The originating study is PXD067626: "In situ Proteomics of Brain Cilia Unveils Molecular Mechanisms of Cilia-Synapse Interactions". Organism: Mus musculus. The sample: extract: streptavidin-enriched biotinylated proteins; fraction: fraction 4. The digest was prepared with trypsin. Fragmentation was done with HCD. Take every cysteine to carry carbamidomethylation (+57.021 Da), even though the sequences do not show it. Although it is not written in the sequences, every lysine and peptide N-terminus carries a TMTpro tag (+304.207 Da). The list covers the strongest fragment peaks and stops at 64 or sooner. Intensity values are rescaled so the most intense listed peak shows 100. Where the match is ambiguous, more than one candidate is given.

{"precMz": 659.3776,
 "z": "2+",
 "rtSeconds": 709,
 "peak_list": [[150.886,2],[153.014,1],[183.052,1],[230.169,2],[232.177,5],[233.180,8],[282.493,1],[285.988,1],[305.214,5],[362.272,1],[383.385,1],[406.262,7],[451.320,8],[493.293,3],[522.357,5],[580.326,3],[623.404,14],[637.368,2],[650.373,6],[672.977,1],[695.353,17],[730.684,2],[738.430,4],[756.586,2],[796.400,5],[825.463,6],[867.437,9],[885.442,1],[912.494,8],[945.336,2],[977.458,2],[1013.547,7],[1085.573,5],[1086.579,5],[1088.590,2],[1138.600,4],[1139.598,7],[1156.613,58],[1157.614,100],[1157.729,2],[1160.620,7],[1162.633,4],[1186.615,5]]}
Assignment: TSSDTAK
Confidence in the match: high, 99%
Mods: only the fixed ones
Elemental formula: C43[13C]14H98N10[15N]4O20
Explained intensity: 29%
Bond coverage: 6 of 6
Source protein: Ryanodine receptor 2 (Ryr2, E9Q401)
Residues: 4535-4541
Precursor neutral mass: 1316.741 Da
Annotation: 305.214: whole tag, 406.262: b1, 451.320: y1, 493.293: b2, 522.357: y2, 580.326: b3, 623.404: y3, 650.373: parent-18^2, 695.353: b4, 738.430: y4, 796.400: b5, 825.463: y5, 867.437: b6, 912.494: y6